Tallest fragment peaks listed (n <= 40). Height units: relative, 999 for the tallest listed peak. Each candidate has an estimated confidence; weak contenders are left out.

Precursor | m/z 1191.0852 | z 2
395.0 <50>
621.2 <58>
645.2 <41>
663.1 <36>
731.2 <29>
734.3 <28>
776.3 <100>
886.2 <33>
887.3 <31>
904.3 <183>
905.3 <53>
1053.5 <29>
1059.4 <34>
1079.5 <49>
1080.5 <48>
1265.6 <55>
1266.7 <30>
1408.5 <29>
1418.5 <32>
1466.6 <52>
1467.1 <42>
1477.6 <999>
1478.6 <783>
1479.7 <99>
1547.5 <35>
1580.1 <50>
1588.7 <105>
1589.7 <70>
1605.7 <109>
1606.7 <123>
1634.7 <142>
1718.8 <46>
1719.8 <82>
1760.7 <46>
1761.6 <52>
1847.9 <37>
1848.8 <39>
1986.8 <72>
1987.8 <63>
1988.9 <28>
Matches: {"YELQELQPDWDETILLGYR": "almost certain"}
Modifications: none
Molecular formula: C109H161N25O35
Calculated mass: 2380.1587 Da
Mass error: -1.2 ppm
Share of listed intensity explained: 81%
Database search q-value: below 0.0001
Source protein: NAD(+) diphosphatase (nudC, A0A7Y2R9Y0)
Protein positions: 73-91
Precursor neutral mass: 2380.156 Da
Residues the ladder does not order: Y1-Q4, P8-D9, D11-T13, G17-R19
Peak identities:
395.0	y(3)
621.2	y(5)
645.2	b(5)-H2O
663.1	b(5)
734.3	y(6)
776.3	b(6)
886.2	b(7)-H2O
904.3	b(7)
905.3	b(7) isotope
1079.5	y(9)
1265.6	y(10)
1266.7	y(10) isotope
1477.6	y(12)
1478.6	y(12) isotope
1588.7	y(13)-NH3
1589.7	y(13)-NH3 isotope
1605.7	y(13)
1606.7	y(13) isotope
1718.8	y(14)
1760.7	b(14)
1761.6	b(14) isotope
1847.9	y(15)
1848.8	y(15) isotope
1986.8	b(16)
1987.8	b(16) isotope

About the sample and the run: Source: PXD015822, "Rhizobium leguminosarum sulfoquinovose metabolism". The analysed material came from Rhizobium cf. leguminosarum. Sample details: material: whole cell lysate; treatment: sulfoquinovose. Protease used: trypsin. Fragmentation: CID; instrument: LTQ Orbitrap Elite. Fragment masses are of low resolution, good to about 0.5 m/z.